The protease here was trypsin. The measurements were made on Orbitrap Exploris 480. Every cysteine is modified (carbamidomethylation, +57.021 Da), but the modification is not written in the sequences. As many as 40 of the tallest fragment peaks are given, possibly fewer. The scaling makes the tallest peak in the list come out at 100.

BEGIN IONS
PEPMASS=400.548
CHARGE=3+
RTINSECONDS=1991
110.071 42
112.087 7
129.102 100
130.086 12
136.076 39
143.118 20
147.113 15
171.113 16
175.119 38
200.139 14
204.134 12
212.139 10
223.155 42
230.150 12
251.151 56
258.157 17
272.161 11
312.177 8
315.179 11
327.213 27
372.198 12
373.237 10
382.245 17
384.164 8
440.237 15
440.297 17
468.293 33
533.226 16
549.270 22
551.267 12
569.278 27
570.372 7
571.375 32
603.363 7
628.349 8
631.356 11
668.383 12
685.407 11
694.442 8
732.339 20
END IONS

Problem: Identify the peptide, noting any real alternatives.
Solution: {"RTPLYEQHR": "very high"}

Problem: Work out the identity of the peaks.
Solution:
m/z 110.07: Imm-H
m/z 136.08: Imm-Y
m/z 175.12: y_1
m/z 468.29: b_4
m/z 569.28: y_4
m/z 327.21: a_3
m/z 732.34: y_5
m/z 258.16: b_2
m/z 440.30: a_4
m/z 440.24: y_3
m/z 551.27: y_4-18
m/z 631.36: b_5
m/z 312.18: y_2
m/z 603.36: a_5
m/z 112.09: Imm-R-17